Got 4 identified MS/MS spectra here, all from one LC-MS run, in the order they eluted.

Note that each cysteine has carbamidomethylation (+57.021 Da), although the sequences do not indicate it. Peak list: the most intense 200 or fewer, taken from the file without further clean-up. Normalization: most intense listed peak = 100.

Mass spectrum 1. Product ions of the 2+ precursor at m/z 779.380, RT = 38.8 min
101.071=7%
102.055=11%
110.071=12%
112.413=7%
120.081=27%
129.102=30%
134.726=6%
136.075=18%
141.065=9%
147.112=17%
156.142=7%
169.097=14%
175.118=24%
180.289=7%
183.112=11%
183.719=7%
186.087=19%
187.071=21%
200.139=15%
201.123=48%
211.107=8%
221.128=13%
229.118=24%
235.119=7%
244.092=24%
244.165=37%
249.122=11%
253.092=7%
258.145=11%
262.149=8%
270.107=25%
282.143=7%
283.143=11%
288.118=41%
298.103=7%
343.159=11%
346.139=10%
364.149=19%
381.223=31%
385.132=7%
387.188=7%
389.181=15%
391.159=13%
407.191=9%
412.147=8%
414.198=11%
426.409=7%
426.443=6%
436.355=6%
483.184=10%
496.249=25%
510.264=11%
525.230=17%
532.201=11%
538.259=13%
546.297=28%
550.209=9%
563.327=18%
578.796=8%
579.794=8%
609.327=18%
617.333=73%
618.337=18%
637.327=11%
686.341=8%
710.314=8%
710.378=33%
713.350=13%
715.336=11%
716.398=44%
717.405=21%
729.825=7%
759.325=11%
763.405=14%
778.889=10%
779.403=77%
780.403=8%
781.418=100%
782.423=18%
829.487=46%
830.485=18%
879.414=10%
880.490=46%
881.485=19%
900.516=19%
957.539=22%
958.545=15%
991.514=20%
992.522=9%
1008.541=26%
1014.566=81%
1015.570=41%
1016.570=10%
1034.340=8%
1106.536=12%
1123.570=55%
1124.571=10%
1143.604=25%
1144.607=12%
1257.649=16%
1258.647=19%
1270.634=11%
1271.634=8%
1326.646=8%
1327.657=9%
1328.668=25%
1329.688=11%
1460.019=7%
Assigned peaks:
  101.071 immonium Q
  110.071 immonium H
  120.081 immonium F
  129.102 y1-18
  147.112 y1
  187.071 b2
  244.165 y2
  270.107 b3-18
  288.118 b3
  343.159 int. DQV
  346.139 int. DTF-18
  364.149 int. DTF
  381.223 y3
  391.159 int. FDQ
  414.198 int. DQVA
  496.249 y4
  532.201 b5-18
  550.209 b5
  609.327 y5
  686.341 y12(2+)
  710.378 y6
  759.325 b7-18
  763.405 y7-18
  781.418 y7
  782.423 y7+i
  880.490 y8
  991.514 y9-17
  992.522 y9-17+i
  1008.541 y9
  1106.536 y10-17
  1123.570 y10
  1124.571 y10+i
  1270.634 y11
  1271.634 y11+i
Rank 1: ADTFDQVATLDHPK 99%
Mods: none; Residues the ladder does not order: A1-D2

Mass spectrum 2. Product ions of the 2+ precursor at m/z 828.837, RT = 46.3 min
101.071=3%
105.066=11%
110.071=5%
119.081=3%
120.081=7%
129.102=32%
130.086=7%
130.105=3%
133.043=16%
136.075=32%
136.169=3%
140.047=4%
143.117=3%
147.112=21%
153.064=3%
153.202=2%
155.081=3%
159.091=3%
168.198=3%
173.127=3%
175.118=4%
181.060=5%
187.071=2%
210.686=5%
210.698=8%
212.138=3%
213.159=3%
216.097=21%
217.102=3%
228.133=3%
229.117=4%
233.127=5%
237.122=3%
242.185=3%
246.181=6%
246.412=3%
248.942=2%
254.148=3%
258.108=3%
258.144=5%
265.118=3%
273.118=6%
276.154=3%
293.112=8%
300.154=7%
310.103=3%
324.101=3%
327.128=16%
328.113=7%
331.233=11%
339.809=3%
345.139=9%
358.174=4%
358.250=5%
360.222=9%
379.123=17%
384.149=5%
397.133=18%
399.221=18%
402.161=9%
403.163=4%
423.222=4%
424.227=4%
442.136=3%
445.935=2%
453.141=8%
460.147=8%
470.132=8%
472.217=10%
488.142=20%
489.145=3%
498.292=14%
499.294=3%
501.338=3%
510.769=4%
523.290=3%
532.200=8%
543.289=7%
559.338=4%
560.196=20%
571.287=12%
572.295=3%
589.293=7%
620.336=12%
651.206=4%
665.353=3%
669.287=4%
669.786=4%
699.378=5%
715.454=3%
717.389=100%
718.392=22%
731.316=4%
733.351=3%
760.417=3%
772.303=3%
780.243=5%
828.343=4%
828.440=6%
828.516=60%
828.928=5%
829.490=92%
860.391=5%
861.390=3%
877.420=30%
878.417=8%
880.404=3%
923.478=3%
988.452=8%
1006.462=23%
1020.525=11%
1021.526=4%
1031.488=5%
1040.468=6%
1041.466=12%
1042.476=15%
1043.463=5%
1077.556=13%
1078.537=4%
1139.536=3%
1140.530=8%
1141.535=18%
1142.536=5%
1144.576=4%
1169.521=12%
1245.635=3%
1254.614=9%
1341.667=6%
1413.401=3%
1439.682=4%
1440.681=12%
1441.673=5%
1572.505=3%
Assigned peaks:
  101.071 immonium Q
  129.102 y1-18
  130.086 y1-17
  130.105 y1-18+i
  133.043 immonium C(cam)
  136.075 immonium Y
  147.112 y1
  246.181 y2
  310.103 b3-18
  328.113 b3
  358.174 int. PPY
  360.222 y3
  453.141 int. CYE
  460.147 a4
  470.132 b4-18
  472.217 int. PPYN
  488.142 b4
  489.145 b4+i
  523.290 y4
  571.287 int. PPYNV
  572.295 int. PPYNV+i
  620.336 y5
  651.206 b5
  717.389 y6
  718.392 y6+i
  780.243 b6
  860.391 y7-17
  861.390 y7-17+i
  877.420 y7
  878.417 y7+i
  988.452 y8-18
  1006.462 y8
  1169.521 y9
Rank 1: (pyro)-QDTCYECPPYNVK 99%
Mods: cyclisation to pyroglutamate on the N-terminus; Residues the ladder does not order: Q1-T3
Likely interfering peptide: SQGEIVSCQEIFEK (2+), giving b2 216.097, b3 273.118, y2 276.154, b4 402.161, y3 423.222, y8 1040.468, y9 1139.536

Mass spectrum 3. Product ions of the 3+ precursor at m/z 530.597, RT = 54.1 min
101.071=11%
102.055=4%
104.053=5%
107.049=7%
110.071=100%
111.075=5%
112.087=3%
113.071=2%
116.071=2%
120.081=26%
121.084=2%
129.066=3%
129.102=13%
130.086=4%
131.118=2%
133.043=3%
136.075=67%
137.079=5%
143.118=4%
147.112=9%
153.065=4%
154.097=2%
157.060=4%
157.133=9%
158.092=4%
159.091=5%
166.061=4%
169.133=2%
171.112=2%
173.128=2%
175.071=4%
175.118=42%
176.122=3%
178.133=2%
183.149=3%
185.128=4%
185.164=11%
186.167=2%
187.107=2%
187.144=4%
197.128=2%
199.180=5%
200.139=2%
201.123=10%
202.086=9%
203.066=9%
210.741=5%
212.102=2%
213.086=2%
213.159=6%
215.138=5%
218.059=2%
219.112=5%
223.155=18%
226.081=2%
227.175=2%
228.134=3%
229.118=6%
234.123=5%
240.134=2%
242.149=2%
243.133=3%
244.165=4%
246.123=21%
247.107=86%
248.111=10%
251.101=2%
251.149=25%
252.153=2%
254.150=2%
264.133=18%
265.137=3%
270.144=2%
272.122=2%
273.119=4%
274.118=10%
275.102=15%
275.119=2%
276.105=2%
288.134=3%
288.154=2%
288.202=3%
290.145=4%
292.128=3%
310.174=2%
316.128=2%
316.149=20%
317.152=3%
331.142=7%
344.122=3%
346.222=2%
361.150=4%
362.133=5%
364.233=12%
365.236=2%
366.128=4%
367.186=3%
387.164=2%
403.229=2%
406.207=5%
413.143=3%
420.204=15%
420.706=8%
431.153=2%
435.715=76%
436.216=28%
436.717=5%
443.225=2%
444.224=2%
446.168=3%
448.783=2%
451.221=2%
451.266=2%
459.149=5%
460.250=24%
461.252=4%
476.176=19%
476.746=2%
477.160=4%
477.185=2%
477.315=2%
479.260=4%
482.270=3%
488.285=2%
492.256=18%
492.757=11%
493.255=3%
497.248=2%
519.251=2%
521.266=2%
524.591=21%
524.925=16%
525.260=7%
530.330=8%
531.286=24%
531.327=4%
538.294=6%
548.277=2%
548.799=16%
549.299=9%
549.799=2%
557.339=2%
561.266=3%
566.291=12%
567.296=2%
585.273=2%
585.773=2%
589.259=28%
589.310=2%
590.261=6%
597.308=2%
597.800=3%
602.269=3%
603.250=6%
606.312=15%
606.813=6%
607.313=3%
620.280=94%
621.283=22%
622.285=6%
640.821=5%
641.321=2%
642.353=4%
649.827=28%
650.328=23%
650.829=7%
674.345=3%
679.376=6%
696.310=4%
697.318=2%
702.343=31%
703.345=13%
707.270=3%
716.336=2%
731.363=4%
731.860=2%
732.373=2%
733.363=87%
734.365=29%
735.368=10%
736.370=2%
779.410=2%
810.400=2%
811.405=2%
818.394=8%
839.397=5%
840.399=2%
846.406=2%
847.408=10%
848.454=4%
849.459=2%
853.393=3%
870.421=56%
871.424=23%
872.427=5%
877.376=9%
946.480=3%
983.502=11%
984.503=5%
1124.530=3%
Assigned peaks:
  101.071 a1
  110.071 immonium H
  111.075 immonium H+i
  112.087 immonium R-17
  133.043 immonium C(cam)
  136.075 immonium Y
  137.079 immonium Y+i
  143.118 int. GI-28
  158.092 y1-17
  171.112 int. GI
  175.071 int. SD-28
  175.118 y1
  176.122 y1+i
  199.180 int. LL-28
  201.123 int. DL-28
  203.066 int. SD
  218.059 int. CG
  223.155 int. LH-28
  227.175 int. LL
  229.118 int. DL
  251.101 int. YS
  251.149 int. LH
  252.153 int. LH+i
  264.133 a2
  265.137 a2+i
  273.119 y2-17
  274.118 b2-18
  275.102 b2-17
  275.119 b2-18+i
  276.105 b2-17+i
  290.145 y2
  292.128 b2
  316.149 int. SDL
  317.152 int. SDL+i
  331.142 int. ICG
  361.150 b3-18
  362.133 b3-17
  364.233 int. LLH
  365.236 int. LLH+i
  366.128 int. YSD
  367.186 y6(2+)
  403.229 y3
  420.204 b7-18(2+)
  420.706 b7-18(2+)+i
  435.715 y7(2+)
  436.216 y7(2+)+i
  436.717 y7(2+)+2i
  443.225 y4-17
  444.224 int. ICGI
  446.168 int. CGID
  460.250 y4
  461.252 y4+i
  476.176 b4-18
  476.746 b8-18(2+)
  477.160 b4-17
  477.315 int. LLHI
  479.260 int. DLLH
  492.256 y8(2+)
  492.757 y8(2+)+i
  493.255 y8(2+)+2i
  524.591 precursor-18(3+)
  524.925 precursor-18(3+)+i
  525.260 precursor-18(3+)+2i
  548.799 y9(2+)
  549.299 y9(2+)+i
  549.799 y9(2+)+2i
  585.273 b10-18(2+)
  585.773 b10-18(2+)+i
  589.259 b5-18
  590.261 b5-18+i
  597.308 y10-18(2+)
  597.800 y10-17(2+)
  602.269 y5-18
  603.250 y5-17
  606.312 y10(2+)
  606.813 y10(2+)+i
  607.313 y10(2+)+2i
  620.280 y5
  621.283 y5+i
  622.285 y5+2i
  640.821 y11-18(2+)
  641.321 y11-18(2+)+i
  649.827 y11(2+)
  650.328 y11(2+)+i
  650.829 y11(2+)+2i
  702.343 b6-18
  703.345 b6-18+i
  716.336 y6-17
  731.363 y12(2+)
  731.860 y12(2+)+i
  733.363 y6
  734.365 y6+i
  735.368 y6+2i
  736.370 y6+3i
  839.397 b7-18
  840.399 b7-18+i
  853.393 y7-17
  870.421 y7
  871.424 y7+i
  872.427 y7+2i
  983.502 y8
  984.503 y8+i
Rank 1: QYSDLLHICGIDR 99%
Mods: only the fixed ones; Residues the ladder does not order: none

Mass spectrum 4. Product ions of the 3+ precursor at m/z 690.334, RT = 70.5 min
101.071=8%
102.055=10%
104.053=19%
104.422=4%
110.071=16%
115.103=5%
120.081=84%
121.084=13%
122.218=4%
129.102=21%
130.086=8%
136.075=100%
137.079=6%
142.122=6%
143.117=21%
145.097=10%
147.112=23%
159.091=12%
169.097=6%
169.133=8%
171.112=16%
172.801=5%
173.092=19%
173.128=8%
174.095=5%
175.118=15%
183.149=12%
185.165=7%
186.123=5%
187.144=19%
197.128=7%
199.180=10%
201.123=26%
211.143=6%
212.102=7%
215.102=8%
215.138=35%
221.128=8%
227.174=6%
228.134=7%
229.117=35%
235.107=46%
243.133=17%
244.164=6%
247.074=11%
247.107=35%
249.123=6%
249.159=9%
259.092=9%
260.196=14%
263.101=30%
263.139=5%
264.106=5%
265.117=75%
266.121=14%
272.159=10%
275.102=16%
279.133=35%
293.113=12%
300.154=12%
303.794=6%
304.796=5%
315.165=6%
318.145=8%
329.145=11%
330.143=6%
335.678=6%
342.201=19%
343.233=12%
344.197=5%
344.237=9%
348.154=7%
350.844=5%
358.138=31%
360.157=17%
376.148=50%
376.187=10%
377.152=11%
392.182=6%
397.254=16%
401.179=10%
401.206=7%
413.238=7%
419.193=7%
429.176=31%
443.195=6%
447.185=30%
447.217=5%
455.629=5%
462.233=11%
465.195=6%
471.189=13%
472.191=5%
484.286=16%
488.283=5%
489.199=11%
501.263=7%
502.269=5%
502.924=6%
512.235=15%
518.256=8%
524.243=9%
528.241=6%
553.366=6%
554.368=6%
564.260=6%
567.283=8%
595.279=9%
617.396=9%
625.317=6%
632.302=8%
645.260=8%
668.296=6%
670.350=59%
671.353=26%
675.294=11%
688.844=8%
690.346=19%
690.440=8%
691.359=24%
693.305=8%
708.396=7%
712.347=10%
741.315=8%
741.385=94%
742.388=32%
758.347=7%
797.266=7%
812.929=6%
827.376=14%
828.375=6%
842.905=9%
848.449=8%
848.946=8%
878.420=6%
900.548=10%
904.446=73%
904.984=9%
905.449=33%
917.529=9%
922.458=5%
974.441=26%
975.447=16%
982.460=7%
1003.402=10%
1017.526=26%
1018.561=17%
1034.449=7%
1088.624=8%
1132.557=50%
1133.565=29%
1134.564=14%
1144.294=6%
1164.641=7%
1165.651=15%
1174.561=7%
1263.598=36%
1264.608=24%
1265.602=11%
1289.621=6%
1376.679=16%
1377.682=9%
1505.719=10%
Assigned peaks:
  102.055 a1
  104.053 immonium M
  110.071 immonium H
  129.102 y1-18
  130.086 y1-17
  136.075 immonium Y
  137.079 immonium Y+i
  143.117 int. AV-28
  145.097 int. TA-28
  147.112 y1
  171.112 int. AV
  173.092 int. TA
  174.095 int. TA+i
  201.123 int. VE-28
  215.138 int. EL-28
  229.117 int. VE
  235.107 int. YA
  243.133 int. EL
  247.074 int. MD
  260.196 y2
  265.117 a2
  266.121 a2+i
  272.159 int. TAV
  275.102 b2-18
  293.113 b2
  300.154 int. AVE
  335.678 y6(2+)
  342.201 int. VEL
  360.157 int. LMD
  376.148 b3-18
  377.152 b3-18+i
  392.182 int. DLY
  397.254 y3
  413.238 int. AVEL
  447.185 b4-18
  465.195 b4
  484.286 y4
  489.199 int. ELMD
  564.260 b5
  632.302 y11(2+)
  670.350 y6
  671.353 y6+i
  675.294 b6-18
  693.305 b6
  741.385 y7
  742.388 y7+i
  904.446 y8
  905.449 y8+i
  1017.526 y9
  1034.449 b9-18
  1132.557 y10
  1133.565 y10+i
  1134.564 y10+2i
  1263.598 y11
  1264.608 y11+i
  1265.602 y11+2i
  1376.679 y12
  1377.682 y12+i
  1505.719 y13
Rank 1: EYTAVELMDLYAGESHLK 99%
Mods: none; Residues the ladder does not order: E1-Y2, T3-A4, G13-E14

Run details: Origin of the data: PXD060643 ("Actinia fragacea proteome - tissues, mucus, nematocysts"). Source species: Actinia fragacea. Proteome survey of the sea anemone Actinia fragacea, comparing the venomous nematocyst extract with four tissues (acrorhagi, tentacles, mesenteric filaments, column) and mucus secretion. Nematocysts were isolated from pooled tentacles of specimen batches, and tissues and mucus were dissected from three specimens, to catalogue toxins, antimicrobial peptides and other bioactive proteins. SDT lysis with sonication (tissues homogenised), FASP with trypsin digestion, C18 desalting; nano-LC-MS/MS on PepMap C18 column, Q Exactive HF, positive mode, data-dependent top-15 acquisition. Sample details: material: nematocysts; extract: SDT buffer protein extract, trypsin digest. Proteolytic enzyme: trypsin. Note that the instrument was Q Exactive HF.